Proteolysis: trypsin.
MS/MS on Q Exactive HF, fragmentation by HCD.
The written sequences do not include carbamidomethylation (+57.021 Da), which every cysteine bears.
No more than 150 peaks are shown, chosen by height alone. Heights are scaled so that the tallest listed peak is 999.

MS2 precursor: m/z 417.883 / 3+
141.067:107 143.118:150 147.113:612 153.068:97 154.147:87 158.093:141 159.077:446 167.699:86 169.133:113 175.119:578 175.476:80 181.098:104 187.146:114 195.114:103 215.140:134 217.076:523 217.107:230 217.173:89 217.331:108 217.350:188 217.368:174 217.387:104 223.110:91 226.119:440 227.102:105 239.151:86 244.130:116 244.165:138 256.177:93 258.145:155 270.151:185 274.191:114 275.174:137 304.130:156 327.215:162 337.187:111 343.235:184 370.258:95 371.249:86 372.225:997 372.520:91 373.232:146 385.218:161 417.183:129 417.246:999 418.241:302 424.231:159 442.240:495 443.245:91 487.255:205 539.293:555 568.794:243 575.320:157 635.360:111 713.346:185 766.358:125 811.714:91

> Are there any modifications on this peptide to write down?
The answer is no.

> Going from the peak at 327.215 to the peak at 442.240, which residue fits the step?
It works out to 115.025, which fits aspartate (D) (residue mass 115.027).

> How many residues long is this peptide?
11 residues long.

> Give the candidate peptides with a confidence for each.
GLRDPPEDPQK
Reliability: very strong

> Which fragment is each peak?
147.113 [y1], 275.174 [y2], 372.225 [y3], 487.255 [y4], 244.130 [y4(2+)], 713.346 [y6], 327.215 [b3], 442.240 [b4], 539.293 [b5], 270.151 [b5(2+)], 258.145 [y2-NH3], 424.231 [b4-H2O], 143.118 [a2], 385.218 [internal LRD], 373.232 [y3 isotope], 443.245 [b4 isotope]

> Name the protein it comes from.
TOR1AIP2 protein (TOR1AIP2, A5PKH0), residues 5 to 15.

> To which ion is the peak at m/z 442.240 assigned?
m/z 442.240 represents b4, namely the first 4 residues (GLRD), charge 1+.